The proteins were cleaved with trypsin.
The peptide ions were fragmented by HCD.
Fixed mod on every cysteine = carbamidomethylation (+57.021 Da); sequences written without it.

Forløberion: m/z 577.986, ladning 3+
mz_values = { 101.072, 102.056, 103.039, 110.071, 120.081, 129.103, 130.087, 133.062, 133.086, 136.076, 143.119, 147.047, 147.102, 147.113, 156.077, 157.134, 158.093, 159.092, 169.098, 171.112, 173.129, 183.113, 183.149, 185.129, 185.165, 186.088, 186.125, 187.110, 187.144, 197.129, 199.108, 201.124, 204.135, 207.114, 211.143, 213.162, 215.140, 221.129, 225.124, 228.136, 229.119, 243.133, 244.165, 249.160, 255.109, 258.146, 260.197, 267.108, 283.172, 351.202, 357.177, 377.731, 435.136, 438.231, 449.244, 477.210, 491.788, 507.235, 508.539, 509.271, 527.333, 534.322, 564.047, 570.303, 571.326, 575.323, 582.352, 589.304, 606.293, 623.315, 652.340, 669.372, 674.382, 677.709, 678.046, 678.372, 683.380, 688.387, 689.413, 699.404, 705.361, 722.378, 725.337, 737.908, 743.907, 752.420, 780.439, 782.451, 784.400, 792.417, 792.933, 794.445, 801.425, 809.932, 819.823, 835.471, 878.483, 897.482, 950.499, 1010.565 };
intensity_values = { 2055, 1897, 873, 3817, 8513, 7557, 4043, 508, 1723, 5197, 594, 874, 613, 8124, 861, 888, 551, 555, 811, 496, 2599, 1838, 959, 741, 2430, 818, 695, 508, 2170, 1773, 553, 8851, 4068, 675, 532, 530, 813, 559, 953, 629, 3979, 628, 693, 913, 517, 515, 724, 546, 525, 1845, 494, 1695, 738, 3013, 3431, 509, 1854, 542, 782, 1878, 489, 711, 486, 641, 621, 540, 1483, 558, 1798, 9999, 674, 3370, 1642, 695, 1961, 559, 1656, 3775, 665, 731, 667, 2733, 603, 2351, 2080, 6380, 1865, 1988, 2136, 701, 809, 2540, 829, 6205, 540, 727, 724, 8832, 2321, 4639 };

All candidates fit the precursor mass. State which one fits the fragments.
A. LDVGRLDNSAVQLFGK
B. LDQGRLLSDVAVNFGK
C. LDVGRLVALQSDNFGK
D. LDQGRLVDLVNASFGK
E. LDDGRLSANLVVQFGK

LDQGRLVDLVNASFGK, choice D.

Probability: 0.99
What each peak is: 623.315 [y6]; 201.124 [a2]; 897.482 [b8]; 120.081 [Imm-F]; 147.113 [y1]; 129.103 [y1-H2O]; 752.420 [y14^2]; 809.932 [y15^2]; 1010.565 [b9]; 204.135 [y2]; 130.087 [y1-NH3]; 229.119 [b2]; 688.387 [y13^2]; 449.244 [b8^2]; 438.231 [y4]; 722.378 [y7]; 185.165 [internal LV-CO]; 950.499 [y9]; 743.907 [y14-NH3^2]; 101.072 [Imm-Q]; 782.451 [b7]; 509.271 [y5]; 351.202 [y3]; 606.293 [y6-NH3]; 683.380 [b6]; 801.425 [y15-NH3^2]; 186.088 [internal QG]; 835.471 [y8]; 186.125 [y2-H2O]; 705.361 [y7-NH3]; 570.303 [b5]; 158.093 [internal QG-CO]; 213.162 [internal LV]; 187.110 [y2-NH3]; 357.177 [b3]